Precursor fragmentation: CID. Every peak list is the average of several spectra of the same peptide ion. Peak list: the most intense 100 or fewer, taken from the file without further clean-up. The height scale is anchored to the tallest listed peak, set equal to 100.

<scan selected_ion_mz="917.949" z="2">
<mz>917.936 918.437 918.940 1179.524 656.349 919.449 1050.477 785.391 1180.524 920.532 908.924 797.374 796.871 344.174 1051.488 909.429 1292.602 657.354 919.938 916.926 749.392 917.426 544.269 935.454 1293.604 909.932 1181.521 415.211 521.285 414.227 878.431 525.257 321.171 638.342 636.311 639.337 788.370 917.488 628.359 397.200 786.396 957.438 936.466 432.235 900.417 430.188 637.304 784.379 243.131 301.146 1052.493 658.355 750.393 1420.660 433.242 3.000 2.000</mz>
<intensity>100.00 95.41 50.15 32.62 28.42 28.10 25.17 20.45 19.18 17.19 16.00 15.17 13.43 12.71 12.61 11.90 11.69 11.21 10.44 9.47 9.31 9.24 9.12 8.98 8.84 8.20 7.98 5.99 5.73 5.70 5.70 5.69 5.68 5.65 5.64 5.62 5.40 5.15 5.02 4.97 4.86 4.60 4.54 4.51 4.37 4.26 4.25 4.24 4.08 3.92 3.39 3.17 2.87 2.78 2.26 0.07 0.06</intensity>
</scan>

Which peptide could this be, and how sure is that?
* IETAQIEN[Deamidated]GELDSLSSK 99%

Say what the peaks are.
{"243.131": "b2", "301.146": "int. TAQ", "321.171": "y3", "344.174": "b3", "397.200": "b4-H2O", "414.227": "int. TAQI", "415.211": "b4", "430.188": "int. ETAQ", "521.285": "y5", "525.257": "b5-H2O", "628.359": "a6", "636.311": "y6", "637.304": "y6+i", "638.342": "b6-H2O", "656.349": "b6", "657.354": "b6+i", "658.355": "b6+2i", "749.392": "y7", "750.393": "y7+i", "785.391": "b7", "786.396": "b7+i", "796.871": "y15(2+)", "797.374": "y15(2+)+i", "878.431": "y8", "900.417": "b8", "908.924": "prec-H2O(2+)", "909.429": "prec-H2O(2+)+i", "909.932": "prec-H2O(2+)+2i", "917.936": "prec(2+)", "918.437": "prec(2+)+i", "918.940": "prec(2+)+2i", "919.449": "prec(2+)+3i", "935.454": "y9", "936.466": "y9+i", "957.438": "b9", "1050.477": "y10", "1051.488": "y10+i", "1052.493": "y10+2i", "1179.524": "y11", "1180.524": "y11+i", "1181.521": "y11+2i", "1292.602": "y12", "1293.604": "y12+i", "1420.660": "y13"}

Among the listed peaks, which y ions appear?
y3, y5, y6, y7, y8, y9, y10, y11, y12, y13 and y15.

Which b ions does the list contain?
b2, b3, b4, b6, b7, b8 and b9.